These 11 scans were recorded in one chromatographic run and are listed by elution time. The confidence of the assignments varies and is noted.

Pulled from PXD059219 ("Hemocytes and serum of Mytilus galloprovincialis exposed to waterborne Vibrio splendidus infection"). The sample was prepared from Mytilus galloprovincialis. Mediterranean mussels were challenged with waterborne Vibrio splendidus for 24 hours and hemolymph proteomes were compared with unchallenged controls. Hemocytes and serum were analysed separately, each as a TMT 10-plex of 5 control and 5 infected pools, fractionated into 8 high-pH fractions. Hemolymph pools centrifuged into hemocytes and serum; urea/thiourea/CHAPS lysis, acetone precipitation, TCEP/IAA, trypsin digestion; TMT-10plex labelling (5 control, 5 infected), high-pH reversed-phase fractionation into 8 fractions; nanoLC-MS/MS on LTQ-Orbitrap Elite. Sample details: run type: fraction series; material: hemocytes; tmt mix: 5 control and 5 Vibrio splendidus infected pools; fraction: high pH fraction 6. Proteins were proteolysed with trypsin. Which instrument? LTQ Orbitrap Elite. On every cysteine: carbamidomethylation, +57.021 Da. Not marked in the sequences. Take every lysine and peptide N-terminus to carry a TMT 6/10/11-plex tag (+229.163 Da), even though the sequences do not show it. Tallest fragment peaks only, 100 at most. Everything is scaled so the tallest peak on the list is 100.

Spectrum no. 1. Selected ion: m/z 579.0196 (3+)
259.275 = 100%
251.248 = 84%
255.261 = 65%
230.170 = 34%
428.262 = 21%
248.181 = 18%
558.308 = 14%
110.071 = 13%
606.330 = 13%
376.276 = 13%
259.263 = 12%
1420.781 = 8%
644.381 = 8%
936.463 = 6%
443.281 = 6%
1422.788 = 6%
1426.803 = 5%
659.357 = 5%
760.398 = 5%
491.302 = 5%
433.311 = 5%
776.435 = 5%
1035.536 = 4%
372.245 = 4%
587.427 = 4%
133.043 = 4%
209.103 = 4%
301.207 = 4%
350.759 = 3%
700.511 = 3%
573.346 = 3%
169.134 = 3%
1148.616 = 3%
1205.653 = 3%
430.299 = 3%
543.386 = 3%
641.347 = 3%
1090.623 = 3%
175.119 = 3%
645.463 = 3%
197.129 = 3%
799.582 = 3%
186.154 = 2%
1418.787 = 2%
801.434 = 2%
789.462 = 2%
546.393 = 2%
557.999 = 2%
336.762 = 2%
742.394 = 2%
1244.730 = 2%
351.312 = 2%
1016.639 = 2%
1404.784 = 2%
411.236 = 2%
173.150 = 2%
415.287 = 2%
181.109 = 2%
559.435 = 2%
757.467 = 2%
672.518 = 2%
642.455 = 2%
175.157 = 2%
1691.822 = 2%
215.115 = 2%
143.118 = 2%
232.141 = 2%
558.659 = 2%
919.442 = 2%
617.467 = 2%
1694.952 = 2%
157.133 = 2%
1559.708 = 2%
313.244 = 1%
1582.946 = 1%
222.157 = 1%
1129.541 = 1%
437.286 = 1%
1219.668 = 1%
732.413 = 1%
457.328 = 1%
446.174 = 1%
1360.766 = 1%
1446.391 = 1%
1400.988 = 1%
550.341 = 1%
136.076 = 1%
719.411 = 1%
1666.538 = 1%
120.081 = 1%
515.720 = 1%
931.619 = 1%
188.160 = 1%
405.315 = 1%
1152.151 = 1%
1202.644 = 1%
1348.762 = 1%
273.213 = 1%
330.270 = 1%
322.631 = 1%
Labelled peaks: 376.276: y1 | 491.302: y2 | 606.330: y3 | 719.411: y4 | 776.435: y5 | 936.463: y6 | 1035.536: y7 | 1148.616: y8 | 587.427: b1 | 700.511: b2 | 350.759: b2^2 | 799.582: b3 | 1016.639: b5 | 1244.730: b7 | 919.442: y6-NH3 | 559.435: a1 | 672.518: a2 | 573.346: prec-NH3^3 | 133.043: imm. C(cam) | 230.170: intact tag
Best match: KLVCGIDDK [90%]

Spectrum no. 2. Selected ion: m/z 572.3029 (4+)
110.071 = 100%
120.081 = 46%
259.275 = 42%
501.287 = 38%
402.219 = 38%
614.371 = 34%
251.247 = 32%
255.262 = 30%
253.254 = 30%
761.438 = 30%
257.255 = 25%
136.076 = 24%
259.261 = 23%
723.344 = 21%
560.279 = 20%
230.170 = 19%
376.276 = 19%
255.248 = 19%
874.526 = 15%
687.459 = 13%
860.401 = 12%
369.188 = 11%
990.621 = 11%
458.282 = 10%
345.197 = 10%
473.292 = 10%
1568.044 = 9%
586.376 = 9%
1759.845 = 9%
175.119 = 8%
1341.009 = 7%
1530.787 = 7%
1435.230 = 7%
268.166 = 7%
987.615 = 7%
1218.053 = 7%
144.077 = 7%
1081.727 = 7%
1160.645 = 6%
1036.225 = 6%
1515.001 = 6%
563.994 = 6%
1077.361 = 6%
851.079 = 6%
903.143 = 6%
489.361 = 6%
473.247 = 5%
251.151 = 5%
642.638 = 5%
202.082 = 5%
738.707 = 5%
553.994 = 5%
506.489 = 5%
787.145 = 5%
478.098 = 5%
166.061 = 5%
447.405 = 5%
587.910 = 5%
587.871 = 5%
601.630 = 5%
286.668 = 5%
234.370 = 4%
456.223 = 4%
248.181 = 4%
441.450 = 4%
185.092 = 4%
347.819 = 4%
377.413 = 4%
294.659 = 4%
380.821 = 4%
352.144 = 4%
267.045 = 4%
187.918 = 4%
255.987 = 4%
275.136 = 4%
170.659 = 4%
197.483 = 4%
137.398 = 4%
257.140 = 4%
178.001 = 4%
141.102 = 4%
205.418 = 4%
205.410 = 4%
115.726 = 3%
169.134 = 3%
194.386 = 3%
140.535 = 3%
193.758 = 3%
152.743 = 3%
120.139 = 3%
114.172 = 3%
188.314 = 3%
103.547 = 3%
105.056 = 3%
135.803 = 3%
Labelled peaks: 175.119: y1 | 473.247: y4 | 560.279: y5 | 723.344: y6 | 860.401: y7 | 402.219: b2 | 501.287: b3 | 614.371: b4 | 761.438: b5 | 874.526: b6 | 369.188: y3-NH3 | 456.223: y4-NH3 | 473.292: a3 | 586.376: a4 | 185.092: int(SP) | 202.082: int(SN) | 251.151: int(LH) | 110.071: imm. H | 120.081: imm. F | 136.076: imm. Y | 230.170: intact tag
Best match: GDVLFLHSNTLHYSSPNR [99%]

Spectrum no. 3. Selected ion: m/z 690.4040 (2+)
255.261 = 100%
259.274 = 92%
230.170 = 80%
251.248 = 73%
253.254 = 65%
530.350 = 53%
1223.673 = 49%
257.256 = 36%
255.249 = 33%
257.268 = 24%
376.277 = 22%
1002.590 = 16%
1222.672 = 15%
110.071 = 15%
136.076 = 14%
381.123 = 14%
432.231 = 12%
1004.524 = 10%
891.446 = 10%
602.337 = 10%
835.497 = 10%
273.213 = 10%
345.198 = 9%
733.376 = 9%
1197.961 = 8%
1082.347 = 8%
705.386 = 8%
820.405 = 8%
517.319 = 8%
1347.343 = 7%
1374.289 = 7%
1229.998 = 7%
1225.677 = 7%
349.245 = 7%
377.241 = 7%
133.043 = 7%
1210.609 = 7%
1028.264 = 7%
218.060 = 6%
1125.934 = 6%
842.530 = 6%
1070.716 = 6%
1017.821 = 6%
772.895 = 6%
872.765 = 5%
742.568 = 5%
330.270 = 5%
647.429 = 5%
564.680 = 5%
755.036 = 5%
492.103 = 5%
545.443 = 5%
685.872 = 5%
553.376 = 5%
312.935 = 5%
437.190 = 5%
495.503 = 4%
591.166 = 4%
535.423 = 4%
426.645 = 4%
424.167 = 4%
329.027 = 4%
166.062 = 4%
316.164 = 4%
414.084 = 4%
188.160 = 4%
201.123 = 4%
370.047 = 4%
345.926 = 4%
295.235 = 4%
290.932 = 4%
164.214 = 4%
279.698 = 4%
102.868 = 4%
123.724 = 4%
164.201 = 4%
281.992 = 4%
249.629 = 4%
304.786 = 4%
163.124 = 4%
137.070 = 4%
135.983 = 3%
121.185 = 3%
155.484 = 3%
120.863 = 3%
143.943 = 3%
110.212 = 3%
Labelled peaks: 376.277: y1 | 647.429: y4 | 835.497: y6 | 345.198: b1 | 432.231: b2 | 602.337: b4 | 733.376: b5 | 820.405: b6 | 891.446: b7 | 1004.524: b8 | 517.319: a3 | 705.386: a5 | 230.170: intact tag
Best match: DSLGMSALK [90%]

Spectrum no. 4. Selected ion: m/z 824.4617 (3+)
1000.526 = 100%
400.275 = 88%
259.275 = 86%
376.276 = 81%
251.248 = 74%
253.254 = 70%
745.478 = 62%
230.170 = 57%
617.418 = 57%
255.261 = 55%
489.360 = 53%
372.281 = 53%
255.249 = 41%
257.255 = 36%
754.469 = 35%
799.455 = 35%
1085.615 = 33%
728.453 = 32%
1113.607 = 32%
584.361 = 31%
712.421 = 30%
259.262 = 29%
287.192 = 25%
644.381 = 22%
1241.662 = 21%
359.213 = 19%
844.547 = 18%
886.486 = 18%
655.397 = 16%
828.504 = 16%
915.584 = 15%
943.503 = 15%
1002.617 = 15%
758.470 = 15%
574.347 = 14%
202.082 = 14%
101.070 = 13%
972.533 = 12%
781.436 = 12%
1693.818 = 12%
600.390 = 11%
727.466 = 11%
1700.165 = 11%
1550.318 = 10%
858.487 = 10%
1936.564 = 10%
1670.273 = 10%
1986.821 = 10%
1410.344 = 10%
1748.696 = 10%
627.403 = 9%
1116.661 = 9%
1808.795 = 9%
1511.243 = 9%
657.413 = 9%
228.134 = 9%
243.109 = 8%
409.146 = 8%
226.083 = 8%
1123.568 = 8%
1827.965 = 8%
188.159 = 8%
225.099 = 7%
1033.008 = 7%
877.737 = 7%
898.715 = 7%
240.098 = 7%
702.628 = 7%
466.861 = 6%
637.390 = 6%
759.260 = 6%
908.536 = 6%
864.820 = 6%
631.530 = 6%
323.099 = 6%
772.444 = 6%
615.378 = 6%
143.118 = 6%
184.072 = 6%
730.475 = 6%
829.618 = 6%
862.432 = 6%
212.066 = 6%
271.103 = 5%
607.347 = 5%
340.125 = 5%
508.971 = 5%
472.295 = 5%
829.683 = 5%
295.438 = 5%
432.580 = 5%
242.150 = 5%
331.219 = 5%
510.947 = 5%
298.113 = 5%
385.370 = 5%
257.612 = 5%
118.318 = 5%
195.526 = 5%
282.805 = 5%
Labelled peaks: 376.276: y1 | 489.360: y2 | 617.418: y3 | 745.478: y4 | 844.547: y5 | 915.584: y6 | 1002.617: y7 | 1116.661: y8 | 287.192: b1 | 400.275: b2 | 584.361: b4 | 655.397: b5 | 712.421: b6 | 799.455: b7 | 886.486: b8 | 943.503: b9 | 1000.526: b10 | 1113.607: b11 | 1241.662: b12 | 600.390: y3-NH3 | 727.466: y4-H2O | 728.453: y4-NH3 | 607.347: y9-NH3^2 | 637.390: b5-H2O | 781.436: b7-H2O | 372.281: a2 | 627.403: a5 | 858.487: a8 | 972.533: a10 | 1085.615: a11 | 184.072: int(NS-H2O) | 202.082: int(NS) | 228.134: int(VQ) | 242.150: int(LQ) | 243.109: int(QN) | 101.070: imm. Q | 230.170: intact tag
Best match: GIPSAGSSGGLQNNSAVQQLK [99%]

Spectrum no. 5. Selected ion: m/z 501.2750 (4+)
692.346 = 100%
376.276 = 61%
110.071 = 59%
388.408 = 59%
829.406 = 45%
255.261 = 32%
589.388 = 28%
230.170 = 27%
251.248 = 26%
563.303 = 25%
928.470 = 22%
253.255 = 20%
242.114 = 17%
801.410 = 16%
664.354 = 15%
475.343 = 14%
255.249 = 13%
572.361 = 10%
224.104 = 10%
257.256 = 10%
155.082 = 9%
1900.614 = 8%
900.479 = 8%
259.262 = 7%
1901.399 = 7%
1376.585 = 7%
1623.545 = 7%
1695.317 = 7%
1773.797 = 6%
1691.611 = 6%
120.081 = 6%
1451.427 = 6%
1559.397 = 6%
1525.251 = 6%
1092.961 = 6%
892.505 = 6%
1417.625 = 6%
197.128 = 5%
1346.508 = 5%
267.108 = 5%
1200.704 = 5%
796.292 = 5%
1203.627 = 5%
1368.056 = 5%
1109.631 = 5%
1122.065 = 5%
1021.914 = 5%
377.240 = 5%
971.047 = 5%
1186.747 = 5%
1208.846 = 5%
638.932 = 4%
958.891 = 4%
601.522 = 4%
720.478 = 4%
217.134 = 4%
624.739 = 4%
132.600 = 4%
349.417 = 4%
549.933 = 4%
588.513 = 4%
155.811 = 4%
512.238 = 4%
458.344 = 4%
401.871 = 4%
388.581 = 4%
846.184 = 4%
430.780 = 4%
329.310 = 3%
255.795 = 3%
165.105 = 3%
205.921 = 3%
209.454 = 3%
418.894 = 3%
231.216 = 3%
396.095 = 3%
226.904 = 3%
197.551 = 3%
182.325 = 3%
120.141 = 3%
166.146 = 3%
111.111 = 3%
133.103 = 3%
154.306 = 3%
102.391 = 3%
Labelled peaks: 376.276: y1 | 475.343: y2 | 589.388: y3 | 377.240: b1 | 563.303: b3 | 692.346: b4 | 829.406: b5 | 928.470: b6 | 572.361: y3-NH3 | 664.354: a4 | 801.410: a5 | 900.479: a6 | 155.082: int(PG) | 197.128: int(VP) | 224.104: int(PGS-H2O) | 242.114: int(PGS) | 267.108: int(EH) | 110.071: imm. H | 120.081: imm. F | 230.170: intact tag
Best match: FADEHVPGSPFNVK [99%]

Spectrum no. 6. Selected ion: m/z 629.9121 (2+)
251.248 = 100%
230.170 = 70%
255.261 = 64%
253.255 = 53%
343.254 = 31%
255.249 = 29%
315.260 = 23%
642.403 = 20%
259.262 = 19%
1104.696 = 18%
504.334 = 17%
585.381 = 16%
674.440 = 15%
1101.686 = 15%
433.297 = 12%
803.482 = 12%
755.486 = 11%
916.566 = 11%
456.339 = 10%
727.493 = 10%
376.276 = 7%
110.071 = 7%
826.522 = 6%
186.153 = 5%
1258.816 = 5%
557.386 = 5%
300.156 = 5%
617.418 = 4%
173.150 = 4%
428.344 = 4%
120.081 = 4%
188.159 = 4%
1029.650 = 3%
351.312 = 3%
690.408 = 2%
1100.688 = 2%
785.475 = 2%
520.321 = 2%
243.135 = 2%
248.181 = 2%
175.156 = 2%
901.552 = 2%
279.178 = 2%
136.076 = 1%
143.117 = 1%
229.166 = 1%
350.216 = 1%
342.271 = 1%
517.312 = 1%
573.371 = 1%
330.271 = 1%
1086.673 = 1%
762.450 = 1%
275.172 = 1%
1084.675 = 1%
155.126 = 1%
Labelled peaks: 376.276: y1 | 433.297: y2 | 504.334: y3 | 617.418: y4 | 674.440: y5 | 803.482: y6 | 916.566: y7 | 343.254: b1 | 456.339: b2 | 585.381: b3 | 642.403: b4 | 755.486: b5 | 826.522: b6 | 785.475: y6-H2O | 315.260: a1 | 428.344: a2 | 557.386: a3 | 727.493: a5 | 1258.816: prec | 300.156: int(LEG) | 230.170: intact tag
Best match: LLEGIAGK [80%] or LLEGLAGK [20%]

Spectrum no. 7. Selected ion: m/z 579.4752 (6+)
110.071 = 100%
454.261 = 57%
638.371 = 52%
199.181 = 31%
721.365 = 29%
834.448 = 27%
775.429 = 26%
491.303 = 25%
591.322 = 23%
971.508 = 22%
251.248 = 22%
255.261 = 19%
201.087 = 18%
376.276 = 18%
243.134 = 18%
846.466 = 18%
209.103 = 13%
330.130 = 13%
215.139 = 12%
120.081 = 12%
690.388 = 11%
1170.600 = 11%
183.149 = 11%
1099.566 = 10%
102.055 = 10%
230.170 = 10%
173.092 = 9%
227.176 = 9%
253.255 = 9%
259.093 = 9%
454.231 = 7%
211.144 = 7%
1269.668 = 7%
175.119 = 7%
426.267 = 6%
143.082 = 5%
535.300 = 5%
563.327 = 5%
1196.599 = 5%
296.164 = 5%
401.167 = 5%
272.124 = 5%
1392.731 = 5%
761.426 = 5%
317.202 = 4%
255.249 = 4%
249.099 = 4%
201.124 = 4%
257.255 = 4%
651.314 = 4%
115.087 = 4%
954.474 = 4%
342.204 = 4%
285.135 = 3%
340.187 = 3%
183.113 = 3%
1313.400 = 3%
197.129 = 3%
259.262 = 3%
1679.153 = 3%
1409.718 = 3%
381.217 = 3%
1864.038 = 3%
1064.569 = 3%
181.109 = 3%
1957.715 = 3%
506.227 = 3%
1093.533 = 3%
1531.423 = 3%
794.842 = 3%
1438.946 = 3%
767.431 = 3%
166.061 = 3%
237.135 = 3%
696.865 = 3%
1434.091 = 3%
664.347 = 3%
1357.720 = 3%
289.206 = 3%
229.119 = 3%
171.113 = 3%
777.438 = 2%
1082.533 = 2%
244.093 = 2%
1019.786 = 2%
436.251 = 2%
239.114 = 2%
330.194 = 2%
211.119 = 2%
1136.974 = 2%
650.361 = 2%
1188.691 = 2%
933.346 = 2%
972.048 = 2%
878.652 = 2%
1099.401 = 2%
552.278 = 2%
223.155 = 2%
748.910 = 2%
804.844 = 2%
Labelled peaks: 376.276: y1 | 491.303: y2 | 638.371: y3 | 775.429: y4 | 846.466: y5 | 317.202: b1 | 454.261: b2 | 591.322: b3 | 296.164: b3^2 | 690.388: b4 | 761.426: b5 | 381.217: b5^2 | 436.251: b2-H2O | 289.206: a1 | 426.267: a2 | 563.327: a3 | 115.087: int(AA-CO) | 143.082: int(AA) | 171.113: int(VA) | 173.092: int(AE-CO) | 181.109: int(AH-CO) | 183.149: int(PI-CO) | 197.129: int(LT-H2O) | 201.087: int(AE) | 209.103: int(AH) | 211.119: int(TH-CO) | 211.144: int(PI) | 215.139: int(LT) | 237.135: int(HV) | 239.114: int(TH) | 243.134: int(EL) | 244.093: int(EN) | 259.093: int(EE) | 272.124: int(AAE) | 285.135: int(HF) | 330.130: int(AEE) | 340.187: int(PIE) | 401.167: int(AAEE) | 454.231: int(PIEN) | 102.055: imm. E | 110.071: imm. H | 120.081: imm. F | 230.170: intact tag
Best match: SHHVAFSAELTHPIENIAAEEIAHFDK [90%]

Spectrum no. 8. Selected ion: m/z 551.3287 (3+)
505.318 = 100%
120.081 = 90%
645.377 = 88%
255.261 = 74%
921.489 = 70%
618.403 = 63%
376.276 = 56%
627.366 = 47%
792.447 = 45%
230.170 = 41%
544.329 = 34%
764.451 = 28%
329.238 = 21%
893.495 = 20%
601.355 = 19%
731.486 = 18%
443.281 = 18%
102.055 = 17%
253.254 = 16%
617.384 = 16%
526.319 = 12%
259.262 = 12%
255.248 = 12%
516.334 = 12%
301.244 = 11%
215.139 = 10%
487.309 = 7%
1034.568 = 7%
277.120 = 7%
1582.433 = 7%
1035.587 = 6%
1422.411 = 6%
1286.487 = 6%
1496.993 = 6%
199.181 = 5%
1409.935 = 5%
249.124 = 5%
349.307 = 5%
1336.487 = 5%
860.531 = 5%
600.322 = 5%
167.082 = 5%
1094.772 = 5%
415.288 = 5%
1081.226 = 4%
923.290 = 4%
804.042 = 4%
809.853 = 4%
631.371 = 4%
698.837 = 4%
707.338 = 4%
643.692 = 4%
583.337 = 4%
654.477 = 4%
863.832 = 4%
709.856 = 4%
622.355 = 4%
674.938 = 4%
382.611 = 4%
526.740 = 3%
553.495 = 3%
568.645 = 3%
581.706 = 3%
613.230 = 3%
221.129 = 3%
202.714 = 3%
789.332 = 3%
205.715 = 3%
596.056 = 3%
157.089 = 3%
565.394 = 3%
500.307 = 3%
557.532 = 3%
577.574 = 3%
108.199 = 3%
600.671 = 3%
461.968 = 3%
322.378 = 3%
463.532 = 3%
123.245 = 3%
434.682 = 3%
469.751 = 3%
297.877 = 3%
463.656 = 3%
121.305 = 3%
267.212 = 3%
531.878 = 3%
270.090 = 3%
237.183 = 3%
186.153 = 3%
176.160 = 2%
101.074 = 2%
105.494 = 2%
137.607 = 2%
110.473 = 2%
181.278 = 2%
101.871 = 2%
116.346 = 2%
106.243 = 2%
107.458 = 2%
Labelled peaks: 376.276: y1 | 505.318: y2 | 618.403: y3 | 731.486: y4 | 860.531: y5 | 329.238: b1 | 443.281: b2 | 544.329: b3 | 645.377: b4 | 792.447: b5 | 921.489: b6 | 1034.568: b7 | 487.309: y2-H2O | 526.319: b3-H2O | 627.366: b4-H2O | 301.244: a1 | 415.288: a2 | 516.334: a3 | 617.384: a4 | 764.451: a5 | 893.495: a6 | 221.129: int(TF-CO) | 249.124: int(TF) | 277.120: int(FE) | 102.055: imm. E | 120.081: imm. F | 230.170: intact tag
Best match: VNTTFELLEK [99%]

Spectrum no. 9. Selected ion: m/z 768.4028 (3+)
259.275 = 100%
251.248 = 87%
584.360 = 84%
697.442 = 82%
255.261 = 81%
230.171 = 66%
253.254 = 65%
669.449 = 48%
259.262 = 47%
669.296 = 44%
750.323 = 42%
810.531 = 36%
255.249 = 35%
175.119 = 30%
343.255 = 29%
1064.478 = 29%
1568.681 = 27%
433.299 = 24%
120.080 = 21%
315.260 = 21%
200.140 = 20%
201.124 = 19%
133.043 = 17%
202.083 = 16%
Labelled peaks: 175.119: y1 | 750.323: y6 | 1064.478: y9 | 343.255: b1 | 584.360: b4 | 697.442: b5 | 810.531: b6 | 315.260: a1 | 669.449: a5 | 133.043: imm. C(cam) | 230.171: intact tag
Best match: IGPSILNSDLSNLASECQR [90%]

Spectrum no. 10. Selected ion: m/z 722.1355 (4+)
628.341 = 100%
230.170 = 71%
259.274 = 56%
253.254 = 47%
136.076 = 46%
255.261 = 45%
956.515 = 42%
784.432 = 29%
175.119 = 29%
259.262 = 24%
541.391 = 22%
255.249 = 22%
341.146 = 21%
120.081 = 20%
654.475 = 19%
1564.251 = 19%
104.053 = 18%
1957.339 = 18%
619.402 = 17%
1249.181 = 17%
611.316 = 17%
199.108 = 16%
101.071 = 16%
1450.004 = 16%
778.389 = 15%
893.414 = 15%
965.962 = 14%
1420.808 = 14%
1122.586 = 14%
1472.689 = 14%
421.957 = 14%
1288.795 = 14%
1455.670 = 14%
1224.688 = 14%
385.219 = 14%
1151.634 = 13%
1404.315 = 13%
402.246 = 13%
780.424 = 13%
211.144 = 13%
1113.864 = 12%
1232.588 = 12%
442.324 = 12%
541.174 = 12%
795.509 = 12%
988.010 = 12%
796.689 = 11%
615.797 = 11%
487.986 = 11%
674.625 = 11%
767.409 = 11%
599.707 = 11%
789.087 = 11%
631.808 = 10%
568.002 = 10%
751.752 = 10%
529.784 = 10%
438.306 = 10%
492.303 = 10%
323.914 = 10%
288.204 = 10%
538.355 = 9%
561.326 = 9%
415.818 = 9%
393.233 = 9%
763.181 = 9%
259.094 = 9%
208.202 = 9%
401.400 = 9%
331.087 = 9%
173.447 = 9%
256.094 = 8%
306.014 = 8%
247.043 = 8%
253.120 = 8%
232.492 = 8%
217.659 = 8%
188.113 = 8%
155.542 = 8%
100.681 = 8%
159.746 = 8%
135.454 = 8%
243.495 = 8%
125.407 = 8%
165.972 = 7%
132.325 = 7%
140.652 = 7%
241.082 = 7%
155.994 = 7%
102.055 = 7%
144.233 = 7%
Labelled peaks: 175.119: y1 | 288.204: y2 | 402.246: y3 | 628.341: y5 | 784.432: y7 | 956.515: y9 | 393.233: b1 | 492.303: b2 | 385.219: y3-NH3 | 611.316: y5-NH3 | 767.409: y7-NH3 | 561.326: b3-H2O | 341.146: int(PEN) | 101.071: imm. Q | 102.055: imm. E | 104.053: imm. M | 136.076: imm. Y | 230.170: intact tag
Best match: YVSAEKLEEYMQATGVPENLR [90%]

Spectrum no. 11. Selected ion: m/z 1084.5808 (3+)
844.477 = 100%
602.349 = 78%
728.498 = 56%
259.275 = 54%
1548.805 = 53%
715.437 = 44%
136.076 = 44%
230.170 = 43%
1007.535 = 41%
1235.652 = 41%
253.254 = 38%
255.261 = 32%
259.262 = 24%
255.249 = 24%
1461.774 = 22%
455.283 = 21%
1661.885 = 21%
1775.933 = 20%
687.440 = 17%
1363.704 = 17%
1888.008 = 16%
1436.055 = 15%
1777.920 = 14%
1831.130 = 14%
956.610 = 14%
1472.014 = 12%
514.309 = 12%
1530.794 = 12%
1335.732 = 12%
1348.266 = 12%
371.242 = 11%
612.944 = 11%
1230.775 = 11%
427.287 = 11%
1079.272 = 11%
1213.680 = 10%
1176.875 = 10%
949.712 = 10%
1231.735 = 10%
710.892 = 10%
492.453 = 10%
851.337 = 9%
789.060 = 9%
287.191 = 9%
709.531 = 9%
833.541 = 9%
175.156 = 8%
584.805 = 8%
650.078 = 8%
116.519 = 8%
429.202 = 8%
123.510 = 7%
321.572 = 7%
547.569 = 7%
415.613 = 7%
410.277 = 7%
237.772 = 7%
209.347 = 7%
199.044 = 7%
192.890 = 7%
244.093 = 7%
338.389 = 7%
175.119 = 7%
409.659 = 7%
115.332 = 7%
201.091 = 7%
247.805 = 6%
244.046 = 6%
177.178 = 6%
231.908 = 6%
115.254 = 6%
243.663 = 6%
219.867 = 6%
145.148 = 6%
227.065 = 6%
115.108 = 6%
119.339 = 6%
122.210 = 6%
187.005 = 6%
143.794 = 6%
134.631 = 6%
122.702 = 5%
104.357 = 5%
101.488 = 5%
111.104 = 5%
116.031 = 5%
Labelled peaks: 175.119: y1 | 371.242: y3 | 728.498: y4 | 956.610: y6 | 1461.774: y11 | 1548.805: y12 | 1661.885: y13 | 1775.933: y14 | 287.191: b1 | 455.283: b3 | 602.349: b4 | 715.437: b5 | 844.477: b6 | 1007.535: b7 | 1235.652: b9 | 1363.704: b10 | 1530.794: y12-H2O | 427.287: a3 | 687.440: a5 | 244.093: int(DQ) | 136.076: imm. Y | 230.170: intact tag
Best match: GPAFIEYIDQLNLSSSSEDIDKPVR [99%]